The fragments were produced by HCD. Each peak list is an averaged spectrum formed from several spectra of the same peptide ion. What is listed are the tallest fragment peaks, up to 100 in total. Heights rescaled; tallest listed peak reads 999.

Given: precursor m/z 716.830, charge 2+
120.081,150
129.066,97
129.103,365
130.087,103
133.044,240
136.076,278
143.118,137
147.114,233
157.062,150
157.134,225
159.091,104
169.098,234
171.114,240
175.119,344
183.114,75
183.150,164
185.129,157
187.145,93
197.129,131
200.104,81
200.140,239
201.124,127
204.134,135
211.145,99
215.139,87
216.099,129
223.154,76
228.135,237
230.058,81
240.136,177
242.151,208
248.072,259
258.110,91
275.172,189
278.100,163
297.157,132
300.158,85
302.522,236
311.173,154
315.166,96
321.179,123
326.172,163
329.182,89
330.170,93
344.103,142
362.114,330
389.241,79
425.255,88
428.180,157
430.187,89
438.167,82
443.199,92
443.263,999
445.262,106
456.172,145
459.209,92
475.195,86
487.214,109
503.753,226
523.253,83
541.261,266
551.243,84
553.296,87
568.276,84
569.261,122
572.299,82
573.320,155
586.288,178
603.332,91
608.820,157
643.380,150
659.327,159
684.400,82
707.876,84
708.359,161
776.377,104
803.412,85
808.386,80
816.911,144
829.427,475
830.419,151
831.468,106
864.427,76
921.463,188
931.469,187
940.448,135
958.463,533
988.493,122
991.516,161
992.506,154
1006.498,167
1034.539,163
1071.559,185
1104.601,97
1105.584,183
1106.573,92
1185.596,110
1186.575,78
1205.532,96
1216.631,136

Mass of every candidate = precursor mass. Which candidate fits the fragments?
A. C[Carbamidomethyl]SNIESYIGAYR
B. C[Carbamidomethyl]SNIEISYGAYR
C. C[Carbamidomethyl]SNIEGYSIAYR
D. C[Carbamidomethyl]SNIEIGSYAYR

Option D, C[Carbamidomethyl]SNIEIGSYAYR. Matches among the b and y ions: 8 for A, 8 for B, 8 for C and 10 for D.

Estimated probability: 99%
What each peak is: 175.12 y1; 572.30 y4; 659.33 y5; 829.43 y7; 958.46 y8; 1071.56 y9; 1185.60 y10; 248.07 b2; 362.11 b3; 475.20 b4; 940.45 y8-H2O; 230.06 b2-H2O; 344.10 b3-H2O; 133.04 a1; 297.16 internal SNI-H2O; 300.16 internal EIG; 315.17 internal SNI; 136.08 imm. Y; 830.42 y7 13C